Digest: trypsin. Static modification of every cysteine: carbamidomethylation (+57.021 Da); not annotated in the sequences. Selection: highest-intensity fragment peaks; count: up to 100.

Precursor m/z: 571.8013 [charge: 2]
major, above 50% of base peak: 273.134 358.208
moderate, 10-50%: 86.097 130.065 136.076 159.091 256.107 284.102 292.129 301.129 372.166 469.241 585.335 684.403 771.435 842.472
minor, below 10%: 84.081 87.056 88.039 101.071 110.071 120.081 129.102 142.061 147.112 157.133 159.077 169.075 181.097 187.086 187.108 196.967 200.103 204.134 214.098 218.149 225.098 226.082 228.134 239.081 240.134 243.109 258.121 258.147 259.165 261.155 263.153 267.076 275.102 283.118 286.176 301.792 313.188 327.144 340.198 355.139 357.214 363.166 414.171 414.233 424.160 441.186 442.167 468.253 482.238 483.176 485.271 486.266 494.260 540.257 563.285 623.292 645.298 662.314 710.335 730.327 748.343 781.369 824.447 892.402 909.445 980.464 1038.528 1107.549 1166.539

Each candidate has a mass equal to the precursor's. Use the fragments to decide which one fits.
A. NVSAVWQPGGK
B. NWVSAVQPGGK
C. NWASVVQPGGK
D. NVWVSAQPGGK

The answer is C. How many b and y ions does each candidate match? 5 for A, 8 for B, 11 for C and 5 for D.

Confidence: almost certain, 99%
Annotated peaks: 358.208 (y4); 273.134 (a2); 842.472 (y9); 771.435 (y8); 301.129 (b2); 159.091 (Imm-W); 372.166 (b3); 585.335 (y6); 284.102 (b2-17); 469.241 (y5-17); 684.403 (y7); 486.266 (y5); 129.102 (y1-18); 340.198 (y4-18); 283.118 (b2-18); 147.112 (y1); 261.155 (y3); 441.186 (b4-18); 355.139 (b3-17); 228.134 (internal VQ); 357.214 (internal ASVV); 240.134 (internal ASV-18); 84.081 (Imm-K-17); 101.071 (Imm-Q); 187.108 (y2-17); 204.134 (y2); 286.176 (internal SVV); 159.077 (internal AS); 87.056 (a1); 258.147 (internal ASV); 540.257 (b5-18); 442.167 (b4-17); 414.233 (internal SVVQ); 258.121 (internal WA); 563.285 (parent-17^2+)